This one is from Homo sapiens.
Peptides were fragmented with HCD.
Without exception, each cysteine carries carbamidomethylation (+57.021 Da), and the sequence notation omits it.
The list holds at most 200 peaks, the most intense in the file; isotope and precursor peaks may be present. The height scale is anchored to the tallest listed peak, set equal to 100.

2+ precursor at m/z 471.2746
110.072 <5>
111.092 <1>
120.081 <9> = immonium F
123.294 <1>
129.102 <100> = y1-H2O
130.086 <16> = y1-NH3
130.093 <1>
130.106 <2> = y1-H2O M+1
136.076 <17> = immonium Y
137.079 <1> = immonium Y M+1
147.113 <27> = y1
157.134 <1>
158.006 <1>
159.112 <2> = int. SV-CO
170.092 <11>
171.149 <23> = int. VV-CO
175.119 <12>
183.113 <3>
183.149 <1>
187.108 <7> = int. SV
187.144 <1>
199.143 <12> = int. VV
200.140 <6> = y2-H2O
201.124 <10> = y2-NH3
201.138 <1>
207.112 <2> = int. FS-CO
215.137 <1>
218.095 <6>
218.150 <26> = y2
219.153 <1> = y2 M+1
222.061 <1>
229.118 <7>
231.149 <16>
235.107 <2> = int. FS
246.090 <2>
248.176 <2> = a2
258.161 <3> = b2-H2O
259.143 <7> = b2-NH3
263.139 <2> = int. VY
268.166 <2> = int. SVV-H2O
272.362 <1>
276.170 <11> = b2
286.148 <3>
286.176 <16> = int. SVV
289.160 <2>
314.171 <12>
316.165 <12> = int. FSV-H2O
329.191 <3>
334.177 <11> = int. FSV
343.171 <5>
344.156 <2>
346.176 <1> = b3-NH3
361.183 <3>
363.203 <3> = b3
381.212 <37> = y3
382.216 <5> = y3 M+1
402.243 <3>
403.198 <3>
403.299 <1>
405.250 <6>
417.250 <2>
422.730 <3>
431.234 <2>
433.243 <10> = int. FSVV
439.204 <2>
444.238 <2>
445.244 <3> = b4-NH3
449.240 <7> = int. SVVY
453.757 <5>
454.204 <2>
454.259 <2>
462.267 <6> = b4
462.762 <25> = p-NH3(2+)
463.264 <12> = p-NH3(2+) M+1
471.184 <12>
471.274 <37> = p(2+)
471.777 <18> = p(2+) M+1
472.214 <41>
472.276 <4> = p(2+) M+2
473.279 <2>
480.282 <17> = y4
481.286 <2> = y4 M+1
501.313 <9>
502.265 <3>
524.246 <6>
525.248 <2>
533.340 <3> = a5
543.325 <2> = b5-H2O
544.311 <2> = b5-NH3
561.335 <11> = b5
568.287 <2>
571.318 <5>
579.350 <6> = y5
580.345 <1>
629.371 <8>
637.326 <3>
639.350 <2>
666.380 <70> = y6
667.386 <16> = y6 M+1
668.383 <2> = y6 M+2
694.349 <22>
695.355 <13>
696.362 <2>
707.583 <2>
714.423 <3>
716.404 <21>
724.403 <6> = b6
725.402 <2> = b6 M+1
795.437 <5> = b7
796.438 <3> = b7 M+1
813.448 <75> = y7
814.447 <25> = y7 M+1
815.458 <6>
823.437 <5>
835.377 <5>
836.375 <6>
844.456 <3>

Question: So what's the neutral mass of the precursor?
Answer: With 1.00728 as the proton mass, (m/z − 1.00728) × 2 = 940.535 Da.

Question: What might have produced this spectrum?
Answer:
#1 KFSVVYAK	confident

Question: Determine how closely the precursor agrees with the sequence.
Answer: That is an error of -3.8 ppm, since the calculated m/z is 471.2764.

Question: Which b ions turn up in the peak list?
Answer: b2, b3, b4, b5, b6 and b7.

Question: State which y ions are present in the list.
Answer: y1, y2, y3, y4, y5, y6 and y7.

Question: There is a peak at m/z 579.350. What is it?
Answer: Assignment for m/z 579.350: y5, i.e. the last 5 residues (VVYAK), charge 1+.